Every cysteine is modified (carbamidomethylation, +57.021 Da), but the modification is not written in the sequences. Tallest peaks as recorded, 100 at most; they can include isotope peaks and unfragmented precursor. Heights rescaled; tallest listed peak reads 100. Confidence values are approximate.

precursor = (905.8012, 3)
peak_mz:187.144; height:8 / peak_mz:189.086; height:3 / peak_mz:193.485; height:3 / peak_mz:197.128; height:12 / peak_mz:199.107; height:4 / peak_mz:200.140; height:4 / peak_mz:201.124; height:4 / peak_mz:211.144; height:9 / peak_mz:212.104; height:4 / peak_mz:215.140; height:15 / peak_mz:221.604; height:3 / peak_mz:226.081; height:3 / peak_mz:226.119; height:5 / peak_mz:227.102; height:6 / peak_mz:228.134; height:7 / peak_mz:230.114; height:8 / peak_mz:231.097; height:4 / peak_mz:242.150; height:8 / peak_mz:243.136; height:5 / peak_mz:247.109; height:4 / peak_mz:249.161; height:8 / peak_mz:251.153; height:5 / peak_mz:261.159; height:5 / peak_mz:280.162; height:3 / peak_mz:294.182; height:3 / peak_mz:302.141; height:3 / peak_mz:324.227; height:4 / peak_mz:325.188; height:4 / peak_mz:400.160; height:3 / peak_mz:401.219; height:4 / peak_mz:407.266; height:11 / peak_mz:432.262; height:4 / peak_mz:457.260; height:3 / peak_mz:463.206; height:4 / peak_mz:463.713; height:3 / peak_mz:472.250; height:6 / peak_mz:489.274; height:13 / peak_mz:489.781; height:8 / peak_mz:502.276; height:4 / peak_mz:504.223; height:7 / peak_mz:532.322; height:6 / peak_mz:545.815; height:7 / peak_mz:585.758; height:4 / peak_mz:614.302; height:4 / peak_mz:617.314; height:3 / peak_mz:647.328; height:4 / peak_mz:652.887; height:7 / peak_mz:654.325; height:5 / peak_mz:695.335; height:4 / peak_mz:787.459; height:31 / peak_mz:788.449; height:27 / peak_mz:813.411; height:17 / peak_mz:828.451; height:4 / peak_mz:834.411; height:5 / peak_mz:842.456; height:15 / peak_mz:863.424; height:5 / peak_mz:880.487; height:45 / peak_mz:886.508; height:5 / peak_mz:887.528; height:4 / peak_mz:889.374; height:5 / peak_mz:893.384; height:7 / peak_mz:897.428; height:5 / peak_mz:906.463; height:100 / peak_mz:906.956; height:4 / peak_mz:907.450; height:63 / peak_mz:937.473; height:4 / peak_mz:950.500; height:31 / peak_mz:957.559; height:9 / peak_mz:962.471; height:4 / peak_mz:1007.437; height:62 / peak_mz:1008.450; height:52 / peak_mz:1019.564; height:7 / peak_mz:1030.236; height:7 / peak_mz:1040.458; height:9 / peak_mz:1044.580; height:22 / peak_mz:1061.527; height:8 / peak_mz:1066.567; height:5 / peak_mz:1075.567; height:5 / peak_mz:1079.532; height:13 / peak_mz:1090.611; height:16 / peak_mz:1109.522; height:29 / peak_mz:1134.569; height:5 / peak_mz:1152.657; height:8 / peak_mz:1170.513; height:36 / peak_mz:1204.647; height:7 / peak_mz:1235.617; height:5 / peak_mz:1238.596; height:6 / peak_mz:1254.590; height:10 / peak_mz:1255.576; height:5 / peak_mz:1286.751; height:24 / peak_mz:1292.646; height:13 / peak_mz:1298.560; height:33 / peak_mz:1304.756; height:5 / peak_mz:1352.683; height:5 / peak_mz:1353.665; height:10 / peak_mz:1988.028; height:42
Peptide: IGDRPDLLPIITLQYPSCSLCQR
Match probability: 0.90
Formula: C118H195N33O36S2; Taxon: Danio rerio; Precursor neutral mass: 2714.382 Da
Labelled peaks:
y8 1007.437
b8 880.487
y9 1170.513
y10 1298.560
b12-H2O 1286.751
b9(2+) 489.274
y22-H2O(2+) 1292.646
b10(2+) 545.815
y8(2+) 504.223
b12(2+) 652.887
b6 654.325
b12 1304.756
internal LLP 324.227
y9(2+) 585.758
y3 463.206

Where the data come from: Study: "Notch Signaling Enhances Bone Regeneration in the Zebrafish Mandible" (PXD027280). This sample is of Danio rerio origin. The sample: material: regenerating mandible tissue. For digestion, trypsin was used. MS used: Q Exactive HF. Peaks come from MaxQuant's processed lists, in which most multiply charged fragments are given as 1+.